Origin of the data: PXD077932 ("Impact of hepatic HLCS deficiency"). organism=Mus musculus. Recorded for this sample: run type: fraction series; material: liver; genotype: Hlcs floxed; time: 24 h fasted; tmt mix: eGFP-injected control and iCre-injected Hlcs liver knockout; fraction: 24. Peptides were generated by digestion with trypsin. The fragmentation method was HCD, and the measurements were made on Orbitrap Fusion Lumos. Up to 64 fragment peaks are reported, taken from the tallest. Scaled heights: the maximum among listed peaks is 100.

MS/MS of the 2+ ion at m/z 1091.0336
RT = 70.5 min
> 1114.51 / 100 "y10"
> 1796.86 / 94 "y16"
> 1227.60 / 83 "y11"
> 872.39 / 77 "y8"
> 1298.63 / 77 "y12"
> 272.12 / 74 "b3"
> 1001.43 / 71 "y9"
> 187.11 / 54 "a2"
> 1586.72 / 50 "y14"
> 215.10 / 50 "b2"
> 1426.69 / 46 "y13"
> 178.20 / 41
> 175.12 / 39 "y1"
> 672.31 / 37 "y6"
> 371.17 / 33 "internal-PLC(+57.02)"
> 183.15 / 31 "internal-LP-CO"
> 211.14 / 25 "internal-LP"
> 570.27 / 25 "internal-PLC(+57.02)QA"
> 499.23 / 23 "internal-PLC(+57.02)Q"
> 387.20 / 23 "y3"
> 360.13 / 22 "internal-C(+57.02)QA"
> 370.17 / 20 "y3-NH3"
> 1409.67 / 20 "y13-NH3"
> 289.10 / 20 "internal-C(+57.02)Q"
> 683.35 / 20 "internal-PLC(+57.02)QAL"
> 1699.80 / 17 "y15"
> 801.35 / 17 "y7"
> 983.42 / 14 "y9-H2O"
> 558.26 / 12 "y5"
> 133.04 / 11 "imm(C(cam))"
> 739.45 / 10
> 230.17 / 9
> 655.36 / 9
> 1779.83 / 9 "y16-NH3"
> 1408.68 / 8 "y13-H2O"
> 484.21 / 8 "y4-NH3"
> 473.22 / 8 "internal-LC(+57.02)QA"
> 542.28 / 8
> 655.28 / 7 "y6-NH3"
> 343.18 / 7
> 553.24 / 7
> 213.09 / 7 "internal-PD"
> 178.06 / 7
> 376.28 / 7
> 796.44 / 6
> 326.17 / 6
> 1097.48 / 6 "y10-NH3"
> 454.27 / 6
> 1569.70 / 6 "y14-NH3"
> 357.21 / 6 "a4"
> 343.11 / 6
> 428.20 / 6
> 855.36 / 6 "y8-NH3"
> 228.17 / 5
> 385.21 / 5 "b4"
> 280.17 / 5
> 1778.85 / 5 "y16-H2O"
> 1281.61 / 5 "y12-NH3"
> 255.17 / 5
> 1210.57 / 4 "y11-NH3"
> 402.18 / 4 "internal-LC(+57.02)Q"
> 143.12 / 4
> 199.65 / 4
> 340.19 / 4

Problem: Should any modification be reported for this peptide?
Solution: Yes, the following: carbamidomethylation on C7.

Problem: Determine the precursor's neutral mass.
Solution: The value is 2180.053 Da, the product of (m/z − 1.00728) and 2.

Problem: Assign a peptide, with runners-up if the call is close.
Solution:
1. DVGLPLC(+57.02)QALLEAENGNPDR: 99%

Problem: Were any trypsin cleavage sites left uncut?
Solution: No, none.